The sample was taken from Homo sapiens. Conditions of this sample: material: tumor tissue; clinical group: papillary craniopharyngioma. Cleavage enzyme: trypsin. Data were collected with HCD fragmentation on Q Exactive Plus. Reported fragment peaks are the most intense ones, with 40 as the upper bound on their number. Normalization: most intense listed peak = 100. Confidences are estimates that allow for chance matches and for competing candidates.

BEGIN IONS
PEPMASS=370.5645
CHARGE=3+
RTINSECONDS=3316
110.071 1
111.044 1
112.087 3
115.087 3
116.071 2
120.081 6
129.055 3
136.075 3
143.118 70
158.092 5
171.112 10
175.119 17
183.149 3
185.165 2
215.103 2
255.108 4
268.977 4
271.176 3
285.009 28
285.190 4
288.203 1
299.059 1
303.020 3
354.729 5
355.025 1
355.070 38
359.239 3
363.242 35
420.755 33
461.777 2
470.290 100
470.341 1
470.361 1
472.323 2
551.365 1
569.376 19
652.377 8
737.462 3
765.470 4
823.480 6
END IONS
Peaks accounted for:
m/z 175.119: y(1) +R
m/z 288.203: y(2) +L
m/z 359.239: y(3) +A
m/z 472.323: y(4) +L
m/z 569.376: y(5) +P
m/z 285.190: y(5)^2
m/z 363.242: y(6)^2 +R
m/z 420.755: y(7)^2 +D
m/z 470.290: y(8)^2 +V
m/z 171.112: b(2) +GL
m/z 158.092: y(1)-NH3
m/z 271.176: y(2)-NH3
m/z 354.729: y(6)-NH3^2
m/z 823.480: y(7)-NH3
m/z 461.777: y(8)-NH3^2
m/z 143.118: a(2)
m/z 215.103: VD internal
m/z 112.087: immonium R-NH3
Putative peptide: GLVDRPLALR
Confidence: confident
Chemical formula: C49H88N16O13
Theoretical neutral mass: 1108.6717 Da
Error: -0.0 ppm
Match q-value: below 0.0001
Source protein: Epiplakin (EPPK1, P58107)
Precursor neutral mass: 1108.672 Da